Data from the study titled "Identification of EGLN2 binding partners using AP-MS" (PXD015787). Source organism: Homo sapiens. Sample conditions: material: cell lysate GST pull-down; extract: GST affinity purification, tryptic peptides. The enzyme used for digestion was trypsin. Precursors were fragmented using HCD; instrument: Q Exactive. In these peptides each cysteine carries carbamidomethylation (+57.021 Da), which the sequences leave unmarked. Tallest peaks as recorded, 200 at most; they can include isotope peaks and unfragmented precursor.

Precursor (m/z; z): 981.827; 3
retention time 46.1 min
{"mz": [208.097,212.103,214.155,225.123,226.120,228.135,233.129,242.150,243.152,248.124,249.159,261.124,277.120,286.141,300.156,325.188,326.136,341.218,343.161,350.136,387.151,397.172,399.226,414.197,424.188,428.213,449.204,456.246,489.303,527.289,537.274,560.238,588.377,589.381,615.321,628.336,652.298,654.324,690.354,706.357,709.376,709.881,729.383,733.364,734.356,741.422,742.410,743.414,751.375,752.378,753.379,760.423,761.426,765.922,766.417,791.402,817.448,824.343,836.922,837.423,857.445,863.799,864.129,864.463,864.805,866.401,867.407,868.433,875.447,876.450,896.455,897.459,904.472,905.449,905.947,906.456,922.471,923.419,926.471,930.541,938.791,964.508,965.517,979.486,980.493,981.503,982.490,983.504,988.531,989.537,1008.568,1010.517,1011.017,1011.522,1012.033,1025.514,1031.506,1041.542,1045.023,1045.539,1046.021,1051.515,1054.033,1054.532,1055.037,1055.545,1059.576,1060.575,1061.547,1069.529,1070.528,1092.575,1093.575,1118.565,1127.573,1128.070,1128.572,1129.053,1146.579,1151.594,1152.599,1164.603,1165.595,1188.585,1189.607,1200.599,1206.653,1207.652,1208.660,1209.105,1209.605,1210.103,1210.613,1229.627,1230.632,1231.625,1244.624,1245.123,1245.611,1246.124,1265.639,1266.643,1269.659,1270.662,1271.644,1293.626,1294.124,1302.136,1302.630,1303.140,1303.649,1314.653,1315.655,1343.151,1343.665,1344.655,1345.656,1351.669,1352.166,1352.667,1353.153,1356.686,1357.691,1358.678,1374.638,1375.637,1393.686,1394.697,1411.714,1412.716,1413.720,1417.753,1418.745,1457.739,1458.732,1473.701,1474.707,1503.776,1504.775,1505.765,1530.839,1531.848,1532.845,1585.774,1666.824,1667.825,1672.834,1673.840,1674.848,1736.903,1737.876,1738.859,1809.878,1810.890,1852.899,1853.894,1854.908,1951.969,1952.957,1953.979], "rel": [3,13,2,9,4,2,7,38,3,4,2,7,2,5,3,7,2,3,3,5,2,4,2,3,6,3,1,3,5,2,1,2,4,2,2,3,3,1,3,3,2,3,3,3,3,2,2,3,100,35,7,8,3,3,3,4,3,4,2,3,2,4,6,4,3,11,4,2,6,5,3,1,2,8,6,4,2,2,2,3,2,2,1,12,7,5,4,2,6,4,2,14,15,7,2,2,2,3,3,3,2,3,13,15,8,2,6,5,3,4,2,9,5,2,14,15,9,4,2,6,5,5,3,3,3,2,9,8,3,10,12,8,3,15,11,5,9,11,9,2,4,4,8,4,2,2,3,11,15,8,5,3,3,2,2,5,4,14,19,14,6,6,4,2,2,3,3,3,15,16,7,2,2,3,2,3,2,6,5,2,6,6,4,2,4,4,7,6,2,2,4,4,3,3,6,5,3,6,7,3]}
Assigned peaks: 654.324 (y_6), 751.375 (y_7 +P), 866.401 (y_8 +D), 979.486 (y_9 +L), 1092.575 (y_10 +L), 1229.627 (y_11 +H), 615.321 (y_11^2), 1344.655 (y_12 +D), 1457.739 (y_13 +L), 729.383 (y_13^2), 1672.834 (y_15 +SQ), 836.922 (y_15^2), 1809.878 (y_16 +H), 905.449 (y_16^2), 1010.517 (y_18^2 +PI), 1054.033 (y_19^2 +S), 1127.573 (y_20^2 +F), 1209.105 (y_21^2 +Y), 1244.624 (y_22^2 +A), 1302.136 (y_23^2 +D), 1351.669 (y_24^2 +V), 242.150 (b_2 +IQ), 341.218 (b_3 +V), 456.246 (b_4 +D), 527.289 (b_5 +A), 690.354 (b_6 +Y), 837.423 (b_7 +F), 1271.644 (b_11), 1356.686 (b_24^2), 733.364 (y_7-18), 734.356 (y_7-17), 896.455 (y_16-18^2), 1045.023 (y_19-18^2), 1118.565 (y_20-18^2), 1200.599 (y_21-17^2), 1293.626 (y_23-17^2), 1343.151 (y_24-17^2), 225.123 (b_2-17), 791.402 (b_14-18^2), 214.155 (a_2), 228.135 (internal QV), 286.141 (internal VDA), 343.161 (internal QVD), 350.136 (internal DAY), 387.151 (internal DPSS), 414.197 (internal QVDA), 449.204 (internal VDAY), 243.152 (b_2+i), 752.378 (y_7+i), 753.379 (y_7+2i), 867.407 (y_8+i), 905.947 (y_16^2+i), 906.456 (y_16^2+2i), 980.493 (y_9+i), 981.503 (y_9+2i), 1011.017 (y_18^2+i), 1011.522 (y_18^2+2i), 1054.532 (y_19^2+i), 1055.037 (y_19^2+2i), 1055.545 (y_19^2+3i), 1093.575 (y_10+i), 1128.070 (y_20^2+i), 1128.572 (y_20^2+2i), 1209.605 (y_21^2+i), 1210.103 (y_21^2+2i), 1210.613 (y_21^2+3i), 1230.632 (y_11+i), 1231.625 (y_11+2i), 1245.123 (y_22^2+i), 1294.124 (y_23-17^2+i), 1302.630 (y_23^2+i), 1303.140 (y_23^2+2i), 1303.649 (y_23^2+3i), 1345.656 (y_12+i), 1352.166 (y_24^2+i), 1352.667 (y_24^2+2i), 1458.732 (y_13+i), 1673.840 (y_15+i), 1674.848 (y_15+2i), 1810.890 (y_16+i)
Likeliest peptide: IQVDAYFSPIHSQLDHLLDPSSFTGR - confident, 99%
Modified residues: none
Elemental formula: C133H199N35O41
Calculated monoisotopic mass: 2942.4563 Da
Intensity explained: 58%
Species: Homo sapiens